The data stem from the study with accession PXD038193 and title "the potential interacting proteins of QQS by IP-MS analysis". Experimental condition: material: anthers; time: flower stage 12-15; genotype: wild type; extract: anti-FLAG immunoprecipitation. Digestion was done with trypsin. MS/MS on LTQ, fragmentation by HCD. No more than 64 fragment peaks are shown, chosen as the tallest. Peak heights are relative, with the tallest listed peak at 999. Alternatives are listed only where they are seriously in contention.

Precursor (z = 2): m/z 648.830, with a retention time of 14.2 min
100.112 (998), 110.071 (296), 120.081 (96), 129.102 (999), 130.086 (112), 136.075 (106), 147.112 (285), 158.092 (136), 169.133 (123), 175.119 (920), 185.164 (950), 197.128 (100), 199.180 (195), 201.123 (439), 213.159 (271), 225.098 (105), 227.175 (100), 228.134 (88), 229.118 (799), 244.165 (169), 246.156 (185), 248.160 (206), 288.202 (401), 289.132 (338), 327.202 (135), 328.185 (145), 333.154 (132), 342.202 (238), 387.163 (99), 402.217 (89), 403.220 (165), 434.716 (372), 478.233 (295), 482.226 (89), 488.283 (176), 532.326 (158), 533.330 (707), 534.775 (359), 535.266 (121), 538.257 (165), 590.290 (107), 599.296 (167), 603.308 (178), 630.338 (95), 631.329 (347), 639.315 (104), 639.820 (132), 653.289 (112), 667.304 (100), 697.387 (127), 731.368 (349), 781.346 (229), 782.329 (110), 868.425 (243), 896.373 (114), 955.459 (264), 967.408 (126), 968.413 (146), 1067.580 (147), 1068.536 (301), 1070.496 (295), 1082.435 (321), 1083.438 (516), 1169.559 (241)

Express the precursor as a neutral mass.
In daltons, 1295.645, from (m/z − 1.00728) × 2.

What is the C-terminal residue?
It is arginine (R).

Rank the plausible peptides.
VELSHQDAELR (99%)

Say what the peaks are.
  110.071 H immonium
  158.092 y1-NH3+
  175.119 y1+
  201.123 a2+
  229.118 b2+
  288.202 y2+
  342.202 b3+
  434.716 y7++
  478.233 y8++
  488.283 y4+
  534.775 y9++
  590.290 y10-H2O++
  599.296 y10++
  603.308 y5+
  639.820 precursor-H2O++
  731.368 y6+
  868.425 y7+
  955.459 y8+
  1068.536 y9+
Probable second peptide in the scan: LVDANEDYEAR (2+, m/z 647.80): b2+ 213.159, y2+ 246.156, b3+ 328.185, y4+ 538.257, y5+ 653.289, y6+ 782.329, y7+ 896.373, y8+ 967.408, y9+ 1082.435